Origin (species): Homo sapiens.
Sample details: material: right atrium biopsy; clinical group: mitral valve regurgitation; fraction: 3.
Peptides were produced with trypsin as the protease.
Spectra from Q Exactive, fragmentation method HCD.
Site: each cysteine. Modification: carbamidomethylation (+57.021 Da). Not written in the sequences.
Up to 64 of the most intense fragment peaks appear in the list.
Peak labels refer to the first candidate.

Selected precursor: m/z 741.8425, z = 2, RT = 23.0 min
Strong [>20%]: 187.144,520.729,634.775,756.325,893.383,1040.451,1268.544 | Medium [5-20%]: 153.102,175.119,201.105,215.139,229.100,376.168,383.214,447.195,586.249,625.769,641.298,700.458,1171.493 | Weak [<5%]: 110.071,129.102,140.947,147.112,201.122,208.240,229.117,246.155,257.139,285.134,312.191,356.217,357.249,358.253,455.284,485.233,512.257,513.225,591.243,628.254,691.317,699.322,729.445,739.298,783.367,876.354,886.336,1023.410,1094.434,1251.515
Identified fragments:
y1+ +R	175.12
y2+ +A	246.16
y3+ +H	383.21
y4+ +E	512.26
y5+ +E	641.30
y6+ +D	756.33
y7+ +H	893.38
y7++	447.20
y8+ +F	1040.45
y8++	520.73
y9+ +M	1171.49
y9++	586.25
y10+ +P	1268.54
y10++	634.78
y11++ +L	691.32
b2+ +TL	215.14
b3+ +P	312.19
y6-NH3+	739.30
y7-NH3+	876.35
y10-NH3+	1251.52
y10-H2O++	625.77
a2+	187.14
internal PM-CO	201.11
internal PM	229.10
internal FH-CO	257.14
internal FH	285.13
internal PMF	376.17
internal PMFH	513.23
internal PMFHD	628.25
imm. H	110.07
Candidate peptides:
1. TLPMFHDEEHAR | almost certain
Mods: none
Elemental formula: C64H95N19O20S
Calculated mass: 1481.6721 Da
Precursor error: -1.1 ppm
Intensity explained: 87%
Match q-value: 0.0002
Organism: Homo sapiens
Neutral mass: 1481.670 Da